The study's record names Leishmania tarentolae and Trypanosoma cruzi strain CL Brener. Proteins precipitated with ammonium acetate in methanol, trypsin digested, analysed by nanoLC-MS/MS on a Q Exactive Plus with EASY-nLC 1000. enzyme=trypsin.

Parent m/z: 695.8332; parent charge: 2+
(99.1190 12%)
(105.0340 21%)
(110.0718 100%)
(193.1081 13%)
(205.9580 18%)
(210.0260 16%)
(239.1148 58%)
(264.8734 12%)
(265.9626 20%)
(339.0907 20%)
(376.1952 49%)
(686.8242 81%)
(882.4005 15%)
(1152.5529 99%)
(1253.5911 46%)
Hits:
#1 HTGGGVLFMDGGSR	high, 90%
Formula: C58H91N19O19S; Error: +4.2 ppm; Bonds covered: 3 of 13; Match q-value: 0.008; Species: Trypanosoma cruzi; Observed mass: 1389.652 Da; Stretches of unproven order: G3-D10, G11-R14
Peak annotations:
- y4+, 376.1952
- y12+, 1152.5529
- y13+, 1253.5911
- b2+, 239.1148
- prec-H2O++, 686.8242
- imm. H, 110.0718